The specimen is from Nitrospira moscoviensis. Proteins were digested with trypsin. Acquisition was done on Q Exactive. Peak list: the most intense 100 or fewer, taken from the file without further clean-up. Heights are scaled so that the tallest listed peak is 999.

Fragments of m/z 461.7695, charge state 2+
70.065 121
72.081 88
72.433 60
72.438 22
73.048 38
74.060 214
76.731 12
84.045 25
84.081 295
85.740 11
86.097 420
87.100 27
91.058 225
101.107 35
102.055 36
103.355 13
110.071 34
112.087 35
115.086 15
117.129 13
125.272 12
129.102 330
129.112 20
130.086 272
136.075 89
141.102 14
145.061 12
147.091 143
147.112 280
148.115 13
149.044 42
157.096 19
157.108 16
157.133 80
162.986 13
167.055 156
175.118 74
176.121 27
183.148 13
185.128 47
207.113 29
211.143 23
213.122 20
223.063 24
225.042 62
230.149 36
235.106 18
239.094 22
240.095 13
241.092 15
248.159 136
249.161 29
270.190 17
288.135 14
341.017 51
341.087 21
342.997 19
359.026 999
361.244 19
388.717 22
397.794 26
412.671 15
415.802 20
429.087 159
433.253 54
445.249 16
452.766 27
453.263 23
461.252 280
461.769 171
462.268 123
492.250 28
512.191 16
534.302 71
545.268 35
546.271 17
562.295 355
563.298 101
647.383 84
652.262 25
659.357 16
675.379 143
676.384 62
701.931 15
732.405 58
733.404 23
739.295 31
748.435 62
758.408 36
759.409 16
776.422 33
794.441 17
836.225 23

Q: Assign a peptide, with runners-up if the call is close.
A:
1) RLYELTK: confident

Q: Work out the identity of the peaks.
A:
74.060  imm T
84.045  imm E-H2O
84.081  imm K-NH3
86.097  imm L/I
87.100  imm L/I M+1
101.107  imm K
102.055  imm E
112.087  imm R-NH3
129.102  y1-H2O
129.112  a1
130.086  y1-NH3
136.075  imm Y
147.112  y1
148.115  y1 M+1
230.149  y2-H2O
248.159  y2
249.161  y2 M+1
270.190  b2
361.244  y3
388.717  b6(2+)
433.253  b3
452.766  prec-H2O(2+)
453.263  prec-H2O(2+) M+1
461.769  prec(2+)
462.268  prec(2+) M+1
534.302  a4
545.268  b4-NH3
546.271  b4-NH3 M+1
562.295  b4
563.298  b4 M+1
647.383  a5
675.379  b5
676.384  b5 M+1
748.435  a6
758.408  b6-H2O
759.409  b6-H2O M+1
776.422  b6

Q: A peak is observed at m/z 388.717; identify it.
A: The ion observed at m/z 388.717 is b6(2+). It represents the first 6 residues (RLYELT), charge 2+.

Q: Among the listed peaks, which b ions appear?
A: b2, b3, b4, b5 and b6.

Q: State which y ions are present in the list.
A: y1, y2 and y3.

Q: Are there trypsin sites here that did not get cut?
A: The number of missed sites is 1: after R1.